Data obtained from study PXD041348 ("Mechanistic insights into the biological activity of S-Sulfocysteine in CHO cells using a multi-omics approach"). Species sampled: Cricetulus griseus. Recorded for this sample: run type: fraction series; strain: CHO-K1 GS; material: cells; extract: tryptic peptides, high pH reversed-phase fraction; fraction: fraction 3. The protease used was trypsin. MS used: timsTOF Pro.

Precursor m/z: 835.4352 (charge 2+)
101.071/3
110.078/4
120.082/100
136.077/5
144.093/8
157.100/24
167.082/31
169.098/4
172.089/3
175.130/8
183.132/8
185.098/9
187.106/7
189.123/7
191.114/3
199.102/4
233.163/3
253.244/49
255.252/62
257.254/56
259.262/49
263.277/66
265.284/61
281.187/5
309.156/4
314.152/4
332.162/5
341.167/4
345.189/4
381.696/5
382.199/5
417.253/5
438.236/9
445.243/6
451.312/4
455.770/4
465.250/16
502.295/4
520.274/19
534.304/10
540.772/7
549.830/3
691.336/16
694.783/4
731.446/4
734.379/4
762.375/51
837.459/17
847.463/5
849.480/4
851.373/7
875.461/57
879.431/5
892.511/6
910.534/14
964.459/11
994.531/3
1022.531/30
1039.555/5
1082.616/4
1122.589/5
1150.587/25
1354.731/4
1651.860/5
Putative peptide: [TMTpro]-C[Carbamidomethyl]PEALFQPSFLG (50%); alternatively [TMTpro]-C[Carbamidomethyl]PEAIFQPSFLG (50%)
Observed mass: 1668.856 Da
Assigned peaks (top candidate):
  120.082 imm(F)
  875.461 b5
  762.375 b4
  1022.531 b6
  1150.587 b7
  520.274 y5
  465.250 b1
  691.336 b3
  534.304 a2
  189.123 y2
  445.243 int(PSFL)
  847.463 a5
  1122.589 a7
  332.162 int(PSF)
  734.379 a4
  314.152 int(PSF-H2O)
  101.071 imm(Q)
  994.531 a6